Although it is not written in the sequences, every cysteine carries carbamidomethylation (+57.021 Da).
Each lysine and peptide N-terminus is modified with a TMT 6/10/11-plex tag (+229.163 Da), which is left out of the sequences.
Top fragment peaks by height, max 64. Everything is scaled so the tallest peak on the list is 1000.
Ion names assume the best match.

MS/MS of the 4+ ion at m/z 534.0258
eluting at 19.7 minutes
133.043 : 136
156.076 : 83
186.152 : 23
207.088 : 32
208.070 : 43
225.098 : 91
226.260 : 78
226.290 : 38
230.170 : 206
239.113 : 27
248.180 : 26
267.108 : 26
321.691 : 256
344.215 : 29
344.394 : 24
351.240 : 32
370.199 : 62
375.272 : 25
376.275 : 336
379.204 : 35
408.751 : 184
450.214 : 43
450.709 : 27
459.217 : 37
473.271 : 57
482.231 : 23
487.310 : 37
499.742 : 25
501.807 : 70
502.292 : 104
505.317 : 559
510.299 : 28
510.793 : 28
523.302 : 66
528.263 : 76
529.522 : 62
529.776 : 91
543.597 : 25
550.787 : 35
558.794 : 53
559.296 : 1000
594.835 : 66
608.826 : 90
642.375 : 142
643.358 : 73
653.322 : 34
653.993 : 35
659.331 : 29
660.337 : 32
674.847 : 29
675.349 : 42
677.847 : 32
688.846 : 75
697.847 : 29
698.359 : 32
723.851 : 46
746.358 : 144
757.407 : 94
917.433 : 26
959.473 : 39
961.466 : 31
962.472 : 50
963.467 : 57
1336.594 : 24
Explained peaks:
y1 +K	376.28
y2 +E	505.32
y3 +H	642.38
y3²⁺	321.69
y4 +N(+0.98)	757.41
y4²⁺	379.20
y5 +C	917.43
y5²⁺	459.22
b1 +N	344.22
b2²⁺ +K	351.24
b3²⁺ +D	408.75
b4²⁺ +E	473.27
b6²⁺ +GD	559.30
b7²⁺ +V	608.83
b8²⁺ +C	688.85
b9²⁺ +N(+0.98)	746.36
b10³⁺ +H	543.60
y2-H2O	487.31
y4-H2O²⁺	370.20
y5-H2O²⁺	450.21
y5-NH3²⁺	450.71
y6-H2O²⁺	499.74
b6-NH3²⁺	550.79
precursor-H2O⁴⁺	529.52
internal HE-CO	239.11
internal HE	267.11
C(cam) immonium	133.04
intact tag	230.17
precursor-H2O⁴⁺ iso1	529.78
First choice: NKDEGDVCN(+0.98)HEK
Est. probability: 0.99
PTMs: deamidation on N9 | Chemical formula: C80[13C]12H148N21[15N]3O31S | Theoretical neutral mass: 2132.0777 Da | Error: -1.7 ppm | Explained intensity: 71% | Bond coverage: 10 of 11 | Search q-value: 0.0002 | Residues the ladder does not order: G5-D6

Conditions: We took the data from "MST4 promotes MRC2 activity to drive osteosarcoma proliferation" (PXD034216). The specimen is from Homo sapiens. Sample details: strain: SaOS-2; material: osteosarcoma cells; tmt mix: MST4 overexpression and empty vector control, three replicates each. enzyme=trypsin. Instrument: Orbitrap Fusion (fragmentation by HCD).